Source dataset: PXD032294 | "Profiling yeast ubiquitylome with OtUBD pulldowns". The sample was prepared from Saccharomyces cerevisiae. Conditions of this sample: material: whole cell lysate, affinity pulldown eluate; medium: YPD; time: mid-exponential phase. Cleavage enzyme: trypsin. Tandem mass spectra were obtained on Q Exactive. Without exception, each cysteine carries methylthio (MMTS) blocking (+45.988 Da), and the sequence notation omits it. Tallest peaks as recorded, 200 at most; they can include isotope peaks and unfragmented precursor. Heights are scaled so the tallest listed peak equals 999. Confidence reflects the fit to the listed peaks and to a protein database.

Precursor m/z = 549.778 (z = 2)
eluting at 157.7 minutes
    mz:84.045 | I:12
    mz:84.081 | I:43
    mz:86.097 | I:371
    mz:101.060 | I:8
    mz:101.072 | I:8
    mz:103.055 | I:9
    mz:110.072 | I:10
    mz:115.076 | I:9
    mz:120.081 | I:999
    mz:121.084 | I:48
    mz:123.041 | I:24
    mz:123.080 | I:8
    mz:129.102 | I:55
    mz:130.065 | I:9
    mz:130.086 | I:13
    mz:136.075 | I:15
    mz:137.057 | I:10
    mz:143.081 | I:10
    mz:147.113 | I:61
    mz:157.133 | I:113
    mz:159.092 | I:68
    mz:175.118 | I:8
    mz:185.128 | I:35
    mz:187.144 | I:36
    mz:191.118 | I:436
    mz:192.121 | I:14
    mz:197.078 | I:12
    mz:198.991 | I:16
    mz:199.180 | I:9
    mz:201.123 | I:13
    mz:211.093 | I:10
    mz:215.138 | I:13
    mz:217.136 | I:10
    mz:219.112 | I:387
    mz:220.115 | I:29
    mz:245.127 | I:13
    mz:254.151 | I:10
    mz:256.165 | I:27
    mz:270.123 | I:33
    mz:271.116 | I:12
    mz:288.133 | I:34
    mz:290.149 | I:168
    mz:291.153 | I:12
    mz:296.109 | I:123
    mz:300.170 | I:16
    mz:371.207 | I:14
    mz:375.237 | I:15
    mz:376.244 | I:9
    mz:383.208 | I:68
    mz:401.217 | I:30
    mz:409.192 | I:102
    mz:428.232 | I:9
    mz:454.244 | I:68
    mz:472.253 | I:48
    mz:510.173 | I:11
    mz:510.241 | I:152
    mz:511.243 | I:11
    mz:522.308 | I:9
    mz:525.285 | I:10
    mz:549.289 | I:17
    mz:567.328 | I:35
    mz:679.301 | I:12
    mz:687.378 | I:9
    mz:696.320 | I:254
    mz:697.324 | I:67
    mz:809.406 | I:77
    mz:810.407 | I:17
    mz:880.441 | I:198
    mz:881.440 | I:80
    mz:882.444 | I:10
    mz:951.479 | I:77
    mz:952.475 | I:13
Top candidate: FAAIWTLCK
Confidence: firm, 99%
Explained intensity: 91%
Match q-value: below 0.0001
From protein: DNA-directed RNA polymerase II subunit RPB1 (RPO21, P04050)
Residues: 135-143
Species: Saccharomyces cerevisiae
Measured neutral mass: 1097.541 Da
Fragment ions: imm. K-NH3 = 84.08, imm. L/I = 86.10, imm. F = 120.08, imm. F isotope = 121.08, y1-H2O+ = 129.10, y1-NH3+ = 130.09, int AA = 143.08, y1+ = 147.11, int AI-CO = 157.13, imm. W = 159.09, int AI = 185.13, int TL-CO = 187.14, a2+ = 191.12, a2+ isotope = 192.12, int TL = 215.14, b2+ = 219.11, b2+ isotope = 220.12, int AAI = 256.17, int WT-H2O = 270.12, int WT = 288.13, b3+ = 290.15, b3+ isotope = 291.15, y2+ = 296.11, int IW = 300.17, int AIW = 371.21, int IWT-H2O = 383.21, int IWT = 401.22, y3+ = 409.19, int AIWT = 472.25, y4+ = 510.24, y4+ isotope = 511.24, y5+ = 696.32, y5+ isotope = 697.32, y6+ = 809.41, y6+ isotope = 810.41, y7+ = 880.44, y7+ isotope = 881.44, y7+ 2nd isotope = 882.44, y8+ = 951.48, y8+ isotope = 952.48